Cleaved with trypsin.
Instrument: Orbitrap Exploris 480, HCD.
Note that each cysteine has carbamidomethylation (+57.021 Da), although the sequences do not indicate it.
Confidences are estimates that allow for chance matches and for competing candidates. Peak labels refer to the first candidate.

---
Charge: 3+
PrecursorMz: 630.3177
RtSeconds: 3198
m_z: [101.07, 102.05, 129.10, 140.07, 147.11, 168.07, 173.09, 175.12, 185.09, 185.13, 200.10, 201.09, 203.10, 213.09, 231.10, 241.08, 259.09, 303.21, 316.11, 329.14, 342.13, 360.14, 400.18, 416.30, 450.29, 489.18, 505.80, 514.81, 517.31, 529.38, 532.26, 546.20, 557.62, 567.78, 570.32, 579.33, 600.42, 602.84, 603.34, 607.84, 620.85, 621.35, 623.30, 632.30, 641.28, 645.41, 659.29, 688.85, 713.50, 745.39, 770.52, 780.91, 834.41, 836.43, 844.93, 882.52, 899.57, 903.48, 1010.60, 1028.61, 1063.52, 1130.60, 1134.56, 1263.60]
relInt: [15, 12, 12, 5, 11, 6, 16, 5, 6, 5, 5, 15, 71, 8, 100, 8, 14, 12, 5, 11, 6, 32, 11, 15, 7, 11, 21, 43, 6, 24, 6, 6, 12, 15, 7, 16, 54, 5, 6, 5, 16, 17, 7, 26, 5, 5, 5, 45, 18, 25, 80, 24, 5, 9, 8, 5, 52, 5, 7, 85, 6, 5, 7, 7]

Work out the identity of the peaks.
688.85 = y12^2, 632.30 = y11^2, 745.39 = y13^2, 780.91 = y14^2, 173.09 = a2, 567.78 = y10^2, 101.07 = imm(Q), 201.09 = b2, 102.05 = imm(E), 400.18 = b4, 329.14 = b3, 836.43 = y15-17^2, 844.93 = y15^2, 1134.56 = y10, 1263.60 = y11, 623.30 = y11-18^2, 517.31 = y5, 1063.52 = y9, 532.26 = y9^2, 903.48 = y8, 175.12 = y1, 645.41 = y6

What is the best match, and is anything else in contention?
{"AEQAIIEACEEKGLTAR": 0.99}
Likely interfering peptide: TEEEGLALLRK (2+, m/z 629.85): 147.11 = y1, 231.10 = b2, 303.21 = y2, 360.14 = b3, 416.30 = y3, 489.18 = b4, 529.38 = y4, 546.20 = b5, 600.42 = y5, 659.29 = b6, 713.50 = y6, 770.52 = y7, 899.57 = y8, 1028.61 = y9